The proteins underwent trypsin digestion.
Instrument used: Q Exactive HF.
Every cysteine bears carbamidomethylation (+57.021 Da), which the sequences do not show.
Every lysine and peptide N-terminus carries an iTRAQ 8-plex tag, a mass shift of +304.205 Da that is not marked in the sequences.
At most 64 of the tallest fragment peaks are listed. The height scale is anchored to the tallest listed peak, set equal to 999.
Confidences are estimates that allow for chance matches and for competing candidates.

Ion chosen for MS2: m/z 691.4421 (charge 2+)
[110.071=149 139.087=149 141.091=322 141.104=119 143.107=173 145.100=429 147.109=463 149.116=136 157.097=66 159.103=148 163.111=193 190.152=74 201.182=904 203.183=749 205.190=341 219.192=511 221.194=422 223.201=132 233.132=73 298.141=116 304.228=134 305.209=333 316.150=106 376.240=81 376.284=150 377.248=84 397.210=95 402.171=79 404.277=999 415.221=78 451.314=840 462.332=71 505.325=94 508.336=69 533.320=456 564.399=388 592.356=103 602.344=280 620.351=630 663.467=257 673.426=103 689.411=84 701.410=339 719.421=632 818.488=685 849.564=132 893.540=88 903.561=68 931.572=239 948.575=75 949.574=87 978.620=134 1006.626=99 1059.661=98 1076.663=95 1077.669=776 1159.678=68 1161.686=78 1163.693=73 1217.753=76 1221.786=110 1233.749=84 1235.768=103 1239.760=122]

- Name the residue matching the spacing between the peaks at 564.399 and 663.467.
  Between the peaks lies a gap of 99.068, matching valine (V), for which the residue mass is 99.068.

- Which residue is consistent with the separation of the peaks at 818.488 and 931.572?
  A residue mass of 113.084, that of leucine or isoleucine (L/I), matches the observed gap of 113.084.

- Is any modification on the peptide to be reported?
  Nope.

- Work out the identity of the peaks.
  451.314 -> y1, 564.399 -> y2, 663.467 -> y3, 849.564 -> y5, 404.277 -> b1, 533.320 -> b2, 620.351 -> b3, 719.421 -> b4, 818.488 -> b5, 931.572 -> b6, 602.344 -> b3-H2O, 701.410 -> b4-H2O, 376.284 -> a1, 505.325 -> a2, 592.356 -> a3, 316.150 -> int(ESV), 305.209 -> intact tag

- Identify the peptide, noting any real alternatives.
  VESVVIK, 99%

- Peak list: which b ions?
  b1, b2, b3, b4, b5 and b6.

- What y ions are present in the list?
  y1, y2, y3 and y5.